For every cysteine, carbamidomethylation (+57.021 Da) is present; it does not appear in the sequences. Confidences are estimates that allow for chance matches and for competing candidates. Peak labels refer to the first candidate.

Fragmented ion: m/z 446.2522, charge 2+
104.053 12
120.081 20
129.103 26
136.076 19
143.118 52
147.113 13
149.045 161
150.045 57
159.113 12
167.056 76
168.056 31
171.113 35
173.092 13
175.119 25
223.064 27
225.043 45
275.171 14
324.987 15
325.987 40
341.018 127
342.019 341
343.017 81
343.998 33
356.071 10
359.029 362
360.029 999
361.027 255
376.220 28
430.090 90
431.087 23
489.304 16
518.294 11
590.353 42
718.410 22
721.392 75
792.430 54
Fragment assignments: 147.11: y_1 +K, 275.17: y_3 +GA, 376.22: y_4 +T, 489.30: y_5 +L, 590.35: y_6 +T, 721.39: y_7 +M, 792.43: y_8 +A, 171.11: b_2 +VA, 129.10: y_1-18, 143.12: a_2, 104.05: Imm-M
Peptide: VAMTLTGAK [0.90]
Modified residues: none | Mass error: +0.3 ppm | Share of listed intensity explained: 11% | Backbone bonds with an ion: 7 of 8 | Stretches of unproven order: G7-A8

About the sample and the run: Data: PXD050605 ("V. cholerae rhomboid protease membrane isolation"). In terms of species, the sample is from Vibrio cholerae O1 biovar El Tor str. N16961. Sample details: strain: N16961; material: membrane fraction; fraction: gel band 10. Proteins were cut into peptides with trypsin. The instrument was Orbitrap Fusion Lumos.